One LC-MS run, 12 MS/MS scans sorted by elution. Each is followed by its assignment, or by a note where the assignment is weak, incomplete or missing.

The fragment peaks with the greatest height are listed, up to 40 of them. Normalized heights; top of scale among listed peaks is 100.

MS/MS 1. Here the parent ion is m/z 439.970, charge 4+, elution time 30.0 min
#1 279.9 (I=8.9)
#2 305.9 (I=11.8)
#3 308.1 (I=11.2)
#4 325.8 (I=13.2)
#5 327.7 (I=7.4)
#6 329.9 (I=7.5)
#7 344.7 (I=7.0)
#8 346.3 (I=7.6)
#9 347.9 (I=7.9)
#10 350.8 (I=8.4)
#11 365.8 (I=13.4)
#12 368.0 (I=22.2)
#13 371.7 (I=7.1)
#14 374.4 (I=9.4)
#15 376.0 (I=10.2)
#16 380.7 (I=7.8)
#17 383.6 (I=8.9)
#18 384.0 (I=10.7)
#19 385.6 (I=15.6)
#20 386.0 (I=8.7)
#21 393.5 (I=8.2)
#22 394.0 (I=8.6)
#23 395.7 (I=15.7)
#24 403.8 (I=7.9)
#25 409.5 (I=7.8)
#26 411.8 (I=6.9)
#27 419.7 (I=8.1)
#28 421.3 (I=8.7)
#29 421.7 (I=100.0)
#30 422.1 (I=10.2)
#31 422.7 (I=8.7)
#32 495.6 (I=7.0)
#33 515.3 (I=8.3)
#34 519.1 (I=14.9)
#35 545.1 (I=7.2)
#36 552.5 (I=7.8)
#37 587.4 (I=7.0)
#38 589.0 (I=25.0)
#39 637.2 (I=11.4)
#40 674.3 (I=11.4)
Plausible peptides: unknown

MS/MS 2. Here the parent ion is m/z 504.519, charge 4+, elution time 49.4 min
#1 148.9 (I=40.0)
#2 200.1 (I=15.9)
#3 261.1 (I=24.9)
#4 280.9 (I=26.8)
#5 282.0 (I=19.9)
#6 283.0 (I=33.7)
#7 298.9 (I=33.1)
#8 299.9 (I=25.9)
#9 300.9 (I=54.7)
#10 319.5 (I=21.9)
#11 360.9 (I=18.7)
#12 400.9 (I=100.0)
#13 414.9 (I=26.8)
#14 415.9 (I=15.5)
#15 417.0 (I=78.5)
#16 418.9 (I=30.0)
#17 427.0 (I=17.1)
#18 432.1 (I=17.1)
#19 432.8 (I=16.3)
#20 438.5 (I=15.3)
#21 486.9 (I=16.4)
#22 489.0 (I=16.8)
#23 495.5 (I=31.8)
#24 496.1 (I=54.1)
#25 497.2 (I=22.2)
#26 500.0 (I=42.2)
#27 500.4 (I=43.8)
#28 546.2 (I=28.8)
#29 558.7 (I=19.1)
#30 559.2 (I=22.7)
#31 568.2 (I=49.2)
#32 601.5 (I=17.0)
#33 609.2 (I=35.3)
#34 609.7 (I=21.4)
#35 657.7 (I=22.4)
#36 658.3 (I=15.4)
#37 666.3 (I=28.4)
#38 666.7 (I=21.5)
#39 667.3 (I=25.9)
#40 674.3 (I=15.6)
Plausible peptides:
* QAAKDAVNTGADKAKDAVNK 0.90
Formula: C83H143N27O31
Matched intensity: 18%
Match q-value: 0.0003
Order not fixed by the main ion series: Q1-A2, A3-V7, G10-A14, D16-V18, N19-K20
Fragment assignments:
ion	m/z
b2	200.1
y2	261.1
parent-H2O^4+	500.0
y5	546.2
y11^2+	559.2
y12^2+	609.2
y13^2+	666.7
y6	674.3

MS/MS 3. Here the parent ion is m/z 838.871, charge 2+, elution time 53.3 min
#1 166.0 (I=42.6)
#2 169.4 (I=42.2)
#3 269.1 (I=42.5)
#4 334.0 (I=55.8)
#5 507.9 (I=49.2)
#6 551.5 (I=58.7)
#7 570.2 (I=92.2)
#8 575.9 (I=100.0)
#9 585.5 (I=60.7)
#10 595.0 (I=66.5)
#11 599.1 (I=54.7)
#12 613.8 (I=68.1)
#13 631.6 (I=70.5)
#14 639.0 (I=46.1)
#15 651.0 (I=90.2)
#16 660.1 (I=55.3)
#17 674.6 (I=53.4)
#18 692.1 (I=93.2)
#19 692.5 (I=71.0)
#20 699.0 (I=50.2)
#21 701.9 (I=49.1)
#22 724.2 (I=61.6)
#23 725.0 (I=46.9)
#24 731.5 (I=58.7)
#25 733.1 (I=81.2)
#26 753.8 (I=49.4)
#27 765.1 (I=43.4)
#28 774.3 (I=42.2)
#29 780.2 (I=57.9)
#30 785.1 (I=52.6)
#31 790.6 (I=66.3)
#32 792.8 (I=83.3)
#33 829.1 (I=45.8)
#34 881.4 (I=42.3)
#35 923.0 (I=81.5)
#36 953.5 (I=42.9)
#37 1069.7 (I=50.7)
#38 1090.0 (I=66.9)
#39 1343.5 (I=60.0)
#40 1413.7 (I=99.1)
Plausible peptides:
* DAM(ox)FGGEPVNTTEHR 0.90
Formula: C69H105N21O26S
Matched intensity: 15%
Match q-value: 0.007
Order not fixed by the main ion series: D1-M3, F4-G5, P8-R15
Fragment assignments:
ion	m/z
b3	334.0
y10^2+	570.2
b6	595.0
b7	724.2
y8	953.5
y12	1343.5

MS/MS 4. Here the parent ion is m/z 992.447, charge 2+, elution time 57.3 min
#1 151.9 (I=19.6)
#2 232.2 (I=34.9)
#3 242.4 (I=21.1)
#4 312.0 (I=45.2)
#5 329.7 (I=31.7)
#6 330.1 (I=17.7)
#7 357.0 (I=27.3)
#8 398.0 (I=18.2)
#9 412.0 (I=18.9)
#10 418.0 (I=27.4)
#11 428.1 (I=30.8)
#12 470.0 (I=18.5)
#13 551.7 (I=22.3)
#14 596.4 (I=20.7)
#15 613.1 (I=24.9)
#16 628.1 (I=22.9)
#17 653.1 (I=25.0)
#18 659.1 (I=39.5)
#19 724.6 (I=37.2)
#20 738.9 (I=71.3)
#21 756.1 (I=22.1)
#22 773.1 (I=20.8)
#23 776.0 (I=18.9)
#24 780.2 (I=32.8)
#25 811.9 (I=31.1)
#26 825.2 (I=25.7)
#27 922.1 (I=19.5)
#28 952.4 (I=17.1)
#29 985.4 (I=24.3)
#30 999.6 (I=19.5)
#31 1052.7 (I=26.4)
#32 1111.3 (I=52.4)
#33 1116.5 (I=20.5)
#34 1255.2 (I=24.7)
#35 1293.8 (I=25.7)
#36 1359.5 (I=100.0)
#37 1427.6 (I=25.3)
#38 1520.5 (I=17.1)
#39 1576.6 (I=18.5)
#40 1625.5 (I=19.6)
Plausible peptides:
* ASNAGGVATSGLEM(ox)SQNAM(ox)R 0.60
* anything else 0.40
Fragment assignments:
ion	m/z
b8	628.1
y16-H2O^2+	811.9
y9	1111.3
y11	1255.2
y13	1427.6

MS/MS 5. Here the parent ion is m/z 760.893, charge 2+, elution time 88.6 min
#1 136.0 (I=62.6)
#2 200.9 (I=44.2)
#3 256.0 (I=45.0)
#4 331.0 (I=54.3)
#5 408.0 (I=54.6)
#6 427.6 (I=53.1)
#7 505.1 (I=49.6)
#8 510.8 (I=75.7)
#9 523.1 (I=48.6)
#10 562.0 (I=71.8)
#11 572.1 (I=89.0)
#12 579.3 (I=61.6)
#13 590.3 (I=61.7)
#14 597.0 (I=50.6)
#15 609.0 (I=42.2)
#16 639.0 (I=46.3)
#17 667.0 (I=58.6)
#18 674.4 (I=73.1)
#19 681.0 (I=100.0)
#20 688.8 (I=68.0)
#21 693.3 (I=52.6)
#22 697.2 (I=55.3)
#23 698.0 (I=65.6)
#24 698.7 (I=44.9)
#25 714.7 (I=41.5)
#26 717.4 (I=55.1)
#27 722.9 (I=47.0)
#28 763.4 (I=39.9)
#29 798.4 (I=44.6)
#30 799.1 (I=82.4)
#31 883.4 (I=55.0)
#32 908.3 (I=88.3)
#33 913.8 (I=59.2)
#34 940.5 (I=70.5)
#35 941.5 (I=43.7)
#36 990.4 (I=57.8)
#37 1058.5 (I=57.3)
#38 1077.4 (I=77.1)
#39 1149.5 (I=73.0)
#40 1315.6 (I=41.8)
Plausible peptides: no reliable match

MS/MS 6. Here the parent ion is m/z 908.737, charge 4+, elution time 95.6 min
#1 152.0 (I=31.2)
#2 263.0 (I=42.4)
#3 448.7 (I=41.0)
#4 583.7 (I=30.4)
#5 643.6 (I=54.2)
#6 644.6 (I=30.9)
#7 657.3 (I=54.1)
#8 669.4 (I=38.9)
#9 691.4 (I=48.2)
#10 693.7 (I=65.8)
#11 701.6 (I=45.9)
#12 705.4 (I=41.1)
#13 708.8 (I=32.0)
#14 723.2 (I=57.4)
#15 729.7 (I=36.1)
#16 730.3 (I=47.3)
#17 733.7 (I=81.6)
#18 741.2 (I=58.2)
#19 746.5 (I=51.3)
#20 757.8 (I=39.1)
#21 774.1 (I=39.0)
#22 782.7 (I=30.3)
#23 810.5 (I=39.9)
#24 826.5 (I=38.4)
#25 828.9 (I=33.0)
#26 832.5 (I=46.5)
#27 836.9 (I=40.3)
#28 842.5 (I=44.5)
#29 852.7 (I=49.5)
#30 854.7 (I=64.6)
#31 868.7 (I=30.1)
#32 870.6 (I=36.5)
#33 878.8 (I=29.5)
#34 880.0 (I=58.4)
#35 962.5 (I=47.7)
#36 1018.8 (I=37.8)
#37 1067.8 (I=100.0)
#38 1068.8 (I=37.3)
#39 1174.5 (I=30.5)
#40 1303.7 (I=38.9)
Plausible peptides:
* RLDNETKTASGIVIPDNAAEKPDQGEVLAIGPGKK 0.90
Formula: C156H263N45O54
Matched intensity: 6%
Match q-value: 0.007
Order not fixed by the main ion series: R1-I14, P15-K35
Fragment assignments:
ion	m/z
y21^2+	1067.8

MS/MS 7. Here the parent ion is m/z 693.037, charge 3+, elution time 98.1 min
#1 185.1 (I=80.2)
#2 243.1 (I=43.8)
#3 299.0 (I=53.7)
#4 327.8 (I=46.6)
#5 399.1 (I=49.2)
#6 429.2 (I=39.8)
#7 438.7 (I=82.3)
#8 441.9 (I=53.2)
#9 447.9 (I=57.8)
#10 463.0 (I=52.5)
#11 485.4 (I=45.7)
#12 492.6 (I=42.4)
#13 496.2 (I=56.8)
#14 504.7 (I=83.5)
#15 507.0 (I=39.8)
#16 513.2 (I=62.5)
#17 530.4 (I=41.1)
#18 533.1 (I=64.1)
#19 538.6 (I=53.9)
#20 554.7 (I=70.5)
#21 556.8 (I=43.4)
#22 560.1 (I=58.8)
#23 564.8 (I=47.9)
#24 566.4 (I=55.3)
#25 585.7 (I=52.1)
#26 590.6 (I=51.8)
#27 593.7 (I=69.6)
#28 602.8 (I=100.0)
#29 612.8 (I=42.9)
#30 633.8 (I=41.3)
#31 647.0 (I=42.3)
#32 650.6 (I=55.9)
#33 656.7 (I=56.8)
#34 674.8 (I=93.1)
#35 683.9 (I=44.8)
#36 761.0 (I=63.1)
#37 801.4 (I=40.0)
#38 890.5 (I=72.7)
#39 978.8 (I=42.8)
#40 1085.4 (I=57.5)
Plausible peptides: not identified

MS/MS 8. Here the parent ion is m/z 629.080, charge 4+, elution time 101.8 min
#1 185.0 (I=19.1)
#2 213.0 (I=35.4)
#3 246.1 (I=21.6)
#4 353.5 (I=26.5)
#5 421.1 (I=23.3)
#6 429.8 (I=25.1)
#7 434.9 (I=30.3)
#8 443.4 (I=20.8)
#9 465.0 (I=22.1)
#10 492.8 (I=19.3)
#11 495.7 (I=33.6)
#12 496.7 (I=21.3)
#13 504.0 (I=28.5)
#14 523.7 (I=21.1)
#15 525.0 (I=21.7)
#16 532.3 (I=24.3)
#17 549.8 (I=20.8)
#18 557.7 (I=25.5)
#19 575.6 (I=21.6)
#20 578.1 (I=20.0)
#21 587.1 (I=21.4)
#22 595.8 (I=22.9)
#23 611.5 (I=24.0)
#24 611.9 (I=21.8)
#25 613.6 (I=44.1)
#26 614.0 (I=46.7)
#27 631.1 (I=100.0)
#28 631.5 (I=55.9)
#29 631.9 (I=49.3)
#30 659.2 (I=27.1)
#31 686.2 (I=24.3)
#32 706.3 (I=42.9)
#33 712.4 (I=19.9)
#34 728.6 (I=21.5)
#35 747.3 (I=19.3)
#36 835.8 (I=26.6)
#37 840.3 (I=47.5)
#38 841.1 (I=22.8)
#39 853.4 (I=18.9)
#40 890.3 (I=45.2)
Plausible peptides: unassigned

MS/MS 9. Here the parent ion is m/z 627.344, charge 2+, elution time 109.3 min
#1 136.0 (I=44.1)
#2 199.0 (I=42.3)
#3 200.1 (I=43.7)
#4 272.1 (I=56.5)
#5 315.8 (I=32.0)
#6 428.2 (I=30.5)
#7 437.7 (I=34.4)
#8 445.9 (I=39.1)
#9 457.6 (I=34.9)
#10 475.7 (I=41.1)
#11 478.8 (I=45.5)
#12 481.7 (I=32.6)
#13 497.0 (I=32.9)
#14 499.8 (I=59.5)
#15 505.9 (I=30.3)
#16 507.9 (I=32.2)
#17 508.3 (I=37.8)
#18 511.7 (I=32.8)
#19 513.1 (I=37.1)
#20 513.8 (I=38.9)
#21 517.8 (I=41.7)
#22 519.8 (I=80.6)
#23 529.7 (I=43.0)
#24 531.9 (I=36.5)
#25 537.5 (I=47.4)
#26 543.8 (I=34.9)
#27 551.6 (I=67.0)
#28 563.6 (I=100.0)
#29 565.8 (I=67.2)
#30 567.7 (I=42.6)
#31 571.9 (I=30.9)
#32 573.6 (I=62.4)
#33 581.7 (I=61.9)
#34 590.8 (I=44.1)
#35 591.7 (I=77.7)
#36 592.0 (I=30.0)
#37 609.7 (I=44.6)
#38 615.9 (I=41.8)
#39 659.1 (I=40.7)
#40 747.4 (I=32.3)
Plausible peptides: no confident match

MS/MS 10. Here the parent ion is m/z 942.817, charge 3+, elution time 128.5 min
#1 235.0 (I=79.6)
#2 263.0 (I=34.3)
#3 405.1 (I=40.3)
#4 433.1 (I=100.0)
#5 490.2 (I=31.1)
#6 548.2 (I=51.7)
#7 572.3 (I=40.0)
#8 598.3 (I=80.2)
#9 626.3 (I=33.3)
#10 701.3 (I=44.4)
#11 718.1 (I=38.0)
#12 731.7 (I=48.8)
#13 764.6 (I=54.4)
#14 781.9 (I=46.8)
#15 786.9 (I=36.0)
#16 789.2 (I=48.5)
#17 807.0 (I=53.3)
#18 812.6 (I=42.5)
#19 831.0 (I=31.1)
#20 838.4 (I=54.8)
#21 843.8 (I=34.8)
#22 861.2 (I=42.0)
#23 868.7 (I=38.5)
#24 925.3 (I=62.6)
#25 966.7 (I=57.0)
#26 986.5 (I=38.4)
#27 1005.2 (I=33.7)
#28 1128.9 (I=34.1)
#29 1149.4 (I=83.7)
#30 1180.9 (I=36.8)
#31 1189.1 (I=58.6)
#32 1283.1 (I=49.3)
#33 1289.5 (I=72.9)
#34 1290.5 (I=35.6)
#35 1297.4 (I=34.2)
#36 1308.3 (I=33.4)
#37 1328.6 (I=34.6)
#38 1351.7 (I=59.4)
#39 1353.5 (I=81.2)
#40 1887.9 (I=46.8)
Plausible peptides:
* YVTSPSIAGNKQGAIQTMDYLVDQVK 0.60
* anything else 0.40
Fragment assignments:
ion	m/z
a2	235.0
b2	263.0
y8^2+	490.2
b5	548.2
y6	701.3
y20^3+	731.7
y22^2+	1189.1
y24^2+	1283.1

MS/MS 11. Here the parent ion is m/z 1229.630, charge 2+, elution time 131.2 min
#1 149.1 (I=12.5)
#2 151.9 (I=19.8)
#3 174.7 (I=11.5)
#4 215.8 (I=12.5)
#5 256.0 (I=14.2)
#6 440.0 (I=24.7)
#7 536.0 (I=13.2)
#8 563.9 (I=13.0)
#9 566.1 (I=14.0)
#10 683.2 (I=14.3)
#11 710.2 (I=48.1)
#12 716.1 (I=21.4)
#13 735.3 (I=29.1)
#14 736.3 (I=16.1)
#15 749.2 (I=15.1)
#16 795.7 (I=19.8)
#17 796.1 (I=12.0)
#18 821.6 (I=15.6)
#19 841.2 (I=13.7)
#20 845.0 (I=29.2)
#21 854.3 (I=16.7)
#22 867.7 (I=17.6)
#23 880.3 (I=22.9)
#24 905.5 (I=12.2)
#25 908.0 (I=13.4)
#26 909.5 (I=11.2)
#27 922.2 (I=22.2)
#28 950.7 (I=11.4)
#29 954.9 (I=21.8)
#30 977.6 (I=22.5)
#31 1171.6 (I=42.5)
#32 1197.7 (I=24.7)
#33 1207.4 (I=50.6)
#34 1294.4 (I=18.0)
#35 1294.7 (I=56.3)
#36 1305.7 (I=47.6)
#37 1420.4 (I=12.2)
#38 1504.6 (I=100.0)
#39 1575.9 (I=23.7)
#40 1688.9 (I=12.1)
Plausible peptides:
* STESAM(ox)FLAPIPTTDAVPPVIER 0.90
Formula: C109H176N26O36S
Matched intensity: 35%
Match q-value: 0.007
Order not fixed by the main ion series: S1-F7, P10-I11, T13-D15, A16-V17, P18-R23
Fragment assignments:
ion	m/z
y6	710.2
y16^2+	845.0
y8	880.3
y17-H2O^2+	909.5
y11	1197.7
y12	1294.7
y14	1504.6
y15	1575.9
y16	1688.9

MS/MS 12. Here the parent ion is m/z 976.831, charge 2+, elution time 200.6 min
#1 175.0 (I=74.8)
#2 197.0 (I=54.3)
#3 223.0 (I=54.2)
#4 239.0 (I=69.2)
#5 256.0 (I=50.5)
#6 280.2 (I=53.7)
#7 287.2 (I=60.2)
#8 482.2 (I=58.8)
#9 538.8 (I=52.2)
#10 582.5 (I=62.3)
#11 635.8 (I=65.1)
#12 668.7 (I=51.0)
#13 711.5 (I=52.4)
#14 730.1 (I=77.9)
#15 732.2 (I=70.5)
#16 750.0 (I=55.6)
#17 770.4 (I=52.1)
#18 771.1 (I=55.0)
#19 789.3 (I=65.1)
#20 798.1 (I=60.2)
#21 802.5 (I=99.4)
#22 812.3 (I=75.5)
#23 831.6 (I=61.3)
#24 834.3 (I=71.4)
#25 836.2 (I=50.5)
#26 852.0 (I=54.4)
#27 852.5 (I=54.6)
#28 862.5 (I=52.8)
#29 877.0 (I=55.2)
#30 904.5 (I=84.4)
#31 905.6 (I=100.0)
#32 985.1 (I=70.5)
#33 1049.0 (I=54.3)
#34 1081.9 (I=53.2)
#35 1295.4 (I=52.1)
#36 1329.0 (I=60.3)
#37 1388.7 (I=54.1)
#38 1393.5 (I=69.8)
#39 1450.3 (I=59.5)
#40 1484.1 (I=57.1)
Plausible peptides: none found

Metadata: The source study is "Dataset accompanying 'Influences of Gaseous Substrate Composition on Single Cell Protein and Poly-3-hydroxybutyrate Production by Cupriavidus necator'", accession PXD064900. Organism: Cupriavidus necator H16. Cell lysis and trypsin digestion by pressure cycling; nanoLC 240 min on Ultimate 3000 with Orbitrap Fusion Lumos, data-dependent OT-IT acquisition; label-free quantification in Proteome Discoverer. Experimental condition: strain: H16 (ATCC 17699); material: cell pellet; medium: defined minimal medium DSM 55 modified. Digest: trypsin. Run on Orbitrap Fusion Lumos. Low-resolution MS/MS; allow 0.5 m/z on fragment masses.